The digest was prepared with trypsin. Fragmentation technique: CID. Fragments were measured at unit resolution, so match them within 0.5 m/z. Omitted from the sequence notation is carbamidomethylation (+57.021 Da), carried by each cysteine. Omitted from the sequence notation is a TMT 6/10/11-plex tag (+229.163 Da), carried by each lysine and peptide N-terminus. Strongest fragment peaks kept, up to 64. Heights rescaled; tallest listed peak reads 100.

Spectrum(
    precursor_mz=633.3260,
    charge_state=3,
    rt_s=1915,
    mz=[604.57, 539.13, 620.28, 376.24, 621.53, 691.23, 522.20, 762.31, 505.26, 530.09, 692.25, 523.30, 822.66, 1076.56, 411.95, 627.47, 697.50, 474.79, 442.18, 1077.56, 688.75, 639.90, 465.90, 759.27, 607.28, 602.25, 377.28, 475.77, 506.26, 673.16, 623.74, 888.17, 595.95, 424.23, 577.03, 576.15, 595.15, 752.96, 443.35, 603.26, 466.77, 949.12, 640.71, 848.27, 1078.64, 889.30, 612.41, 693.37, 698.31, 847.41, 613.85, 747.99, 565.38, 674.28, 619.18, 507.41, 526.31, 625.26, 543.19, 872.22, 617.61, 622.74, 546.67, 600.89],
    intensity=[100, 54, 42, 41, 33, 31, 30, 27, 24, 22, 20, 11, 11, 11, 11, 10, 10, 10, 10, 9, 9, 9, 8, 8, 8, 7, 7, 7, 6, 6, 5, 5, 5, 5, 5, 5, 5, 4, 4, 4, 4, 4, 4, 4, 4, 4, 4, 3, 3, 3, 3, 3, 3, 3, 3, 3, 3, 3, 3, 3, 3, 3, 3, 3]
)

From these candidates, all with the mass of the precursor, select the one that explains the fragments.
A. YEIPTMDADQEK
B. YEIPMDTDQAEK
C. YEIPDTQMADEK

C; YEIPDTQMADEK.

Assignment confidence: 99%
Annotation:
m/z 376.24: y1
m/z 377.28: y1 isotope
m/z 411.95: y5++
m/z 465.90: b6-H2O++
m/z 474.79: b6++
m/z 505.26: y2
m/z 506.26: y2 isotope
m/z 522.20: b2
m/z 523.30: b2 isotope
m/z 526.31: y7++
m/z 539.13: b7++
m/z 602.25: y3-H2O
m/z 604.57: b8++
m/z 607.28: a3
m/z 620.28: y3
m/z 627.47: parent-H2O+++
m/z 639.90: b9++
m/z 688.75: y10++ or b10-H2O++
m/z 691.23: y4
m/z 697.50: b10++
m/z 762.31: b11++
m/z 847.41: b5
m/z 1076.56: b7
m/z 1077.56: b7 isotope